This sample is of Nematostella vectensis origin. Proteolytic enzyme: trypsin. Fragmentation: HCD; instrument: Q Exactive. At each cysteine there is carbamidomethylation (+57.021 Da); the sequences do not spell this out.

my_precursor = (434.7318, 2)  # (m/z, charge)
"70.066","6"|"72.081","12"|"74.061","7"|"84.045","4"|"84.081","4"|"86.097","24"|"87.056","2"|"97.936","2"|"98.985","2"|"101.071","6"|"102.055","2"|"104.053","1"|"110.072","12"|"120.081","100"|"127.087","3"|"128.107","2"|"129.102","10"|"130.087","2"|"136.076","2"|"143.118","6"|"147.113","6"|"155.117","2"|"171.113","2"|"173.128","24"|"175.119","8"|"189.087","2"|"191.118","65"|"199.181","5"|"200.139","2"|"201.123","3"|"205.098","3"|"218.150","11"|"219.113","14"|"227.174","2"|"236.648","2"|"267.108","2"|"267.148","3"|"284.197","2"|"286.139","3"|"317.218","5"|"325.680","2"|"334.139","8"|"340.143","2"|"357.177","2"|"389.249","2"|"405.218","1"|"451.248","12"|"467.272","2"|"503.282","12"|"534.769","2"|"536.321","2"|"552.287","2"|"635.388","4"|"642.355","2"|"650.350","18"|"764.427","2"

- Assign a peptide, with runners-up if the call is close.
  AFFGEVAK
Confidence: confident

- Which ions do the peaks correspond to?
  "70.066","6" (?)|"72.081","12" (Imm-V)|"74.061","7" (?)|"84.045","4" (Imm-E-H2O)|"84.081","4" (Imm-K-NH3)|"86.097","24" (?)|"87.056","2" (?)|"97.936","2" (?)|"98.985","2" (?)|"101.071","6" (?)|"102.055","2" (Imm-E)|"104.053","1" (?)|"110.072","12" (?)|"120.081","100" (Imm-F)|"127.087","3" (?)|"128.107","2" (?)|"129.102","10" (y1-H2O)|"130.087","2" (y1-NH3)|"136.076","2" (?)|"143.118","6" (int(VA-CO))|"147.113","6" (y1)|"155.117","2" (?)|"171.113","2" (int(VA))|"173.128","24" (?)|"175.119","8" (?)|"189.087","2" (?)|"191.118","65" (a2)|"199.181","5" (?)|"200.139","2" (y2-H2O)|"201.123","3" (y2-NH3)|"205.098","3" (int(FG))|"218.150","11" (y2)|"219.113","14" (b2)|"227.174","2" (?)|"236.648","2" (?)|"267.108","2" (?)|"267.148","3" (?)|"284.197","2" (?)|"286.139","3" (int(GEV))|"317.218","5" (y3)|"325.680","2" (y6++)|"334.139","8" (int(FGE))|"340.143","2" (?)|"357.177","2" (int(GEVA))|"389.249","2" (?)|"405.218","1" (?)|"451.248","12" (?)|"467.272","2" (?)|"503.282","12" (y5)|"534.769","2" (?)|"536.321","2" (?)|"552.287","2" (?)|"635.388","4" (?)|"642.355","2" (?)|"650.350","18" (y6)|"764.427","2" (?)
Probably mixed in: TVAMHEVFLTR (3+), giving y1 175.12, y3 389.25, y4 536.32, y5 635.39, y6 764.43